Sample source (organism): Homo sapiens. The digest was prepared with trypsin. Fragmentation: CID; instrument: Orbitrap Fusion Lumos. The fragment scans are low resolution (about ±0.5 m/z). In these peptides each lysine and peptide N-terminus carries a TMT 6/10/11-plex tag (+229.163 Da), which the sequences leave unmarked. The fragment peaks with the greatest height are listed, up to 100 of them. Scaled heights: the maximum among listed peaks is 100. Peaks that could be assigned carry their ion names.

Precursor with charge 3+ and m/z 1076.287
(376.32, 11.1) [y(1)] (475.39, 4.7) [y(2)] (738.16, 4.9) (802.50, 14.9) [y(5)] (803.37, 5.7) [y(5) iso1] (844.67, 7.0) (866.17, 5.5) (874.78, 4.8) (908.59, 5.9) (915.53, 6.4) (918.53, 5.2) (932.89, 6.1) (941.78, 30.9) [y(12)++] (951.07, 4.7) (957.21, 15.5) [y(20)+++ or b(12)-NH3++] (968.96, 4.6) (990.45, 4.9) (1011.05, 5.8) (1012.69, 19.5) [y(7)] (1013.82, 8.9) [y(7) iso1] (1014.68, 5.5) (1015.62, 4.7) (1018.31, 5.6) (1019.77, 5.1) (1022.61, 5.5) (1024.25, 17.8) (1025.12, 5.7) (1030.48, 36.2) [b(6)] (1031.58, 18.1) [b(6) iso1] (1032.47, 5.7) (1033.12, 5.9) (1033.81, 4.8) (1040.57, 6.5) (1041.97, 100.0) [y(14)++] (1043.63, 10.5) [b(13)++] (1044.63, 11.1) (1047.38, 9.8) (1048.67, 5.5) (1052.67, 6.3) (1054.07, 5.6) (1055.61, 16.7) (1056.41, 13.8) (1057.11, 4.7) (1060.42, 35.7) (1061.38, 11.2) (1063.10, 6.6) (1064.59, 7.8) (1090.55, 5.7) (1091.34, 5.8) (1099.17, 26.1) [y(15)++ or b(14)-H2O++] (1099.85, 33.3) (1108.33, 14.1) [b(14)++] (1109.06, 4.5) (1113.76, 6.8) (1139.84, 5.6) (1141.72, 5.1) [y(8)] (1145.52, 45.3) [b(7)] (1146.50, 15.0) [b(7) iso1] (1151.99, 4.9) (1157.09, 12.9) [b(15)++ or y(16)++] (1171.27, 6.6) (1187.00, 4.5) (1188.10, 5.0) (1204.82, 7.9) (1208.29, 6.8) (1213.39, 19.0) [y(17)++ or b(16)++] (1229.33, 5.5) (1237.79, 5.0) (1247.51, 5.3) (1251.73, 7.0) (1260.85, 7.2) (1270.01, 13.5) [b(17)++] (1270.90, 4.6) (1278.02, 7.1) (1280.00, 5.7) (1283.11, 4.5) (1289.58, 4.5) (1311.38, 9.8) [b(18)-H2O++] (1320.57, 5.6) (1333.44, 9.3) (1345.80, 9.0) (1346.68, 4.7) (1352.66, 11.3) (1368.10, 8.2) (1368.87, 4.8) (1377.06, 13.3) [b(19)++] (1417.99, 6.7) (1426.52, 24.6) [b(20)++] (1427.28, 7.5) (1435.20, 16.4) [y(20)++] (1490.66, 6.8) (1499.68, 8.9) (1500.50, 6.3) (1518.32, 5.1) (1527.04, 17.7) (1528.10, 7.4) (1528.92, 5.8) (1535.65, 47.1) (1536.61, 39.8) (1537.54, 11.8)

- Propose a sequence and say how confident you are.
  1. EWQELDDAEKVQREPLLTLVK (99%)

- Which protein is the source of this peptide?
  26S proteasome non-ATPase regulatory subunit 2 (PSMD2, Q13200), residues 169 to 189.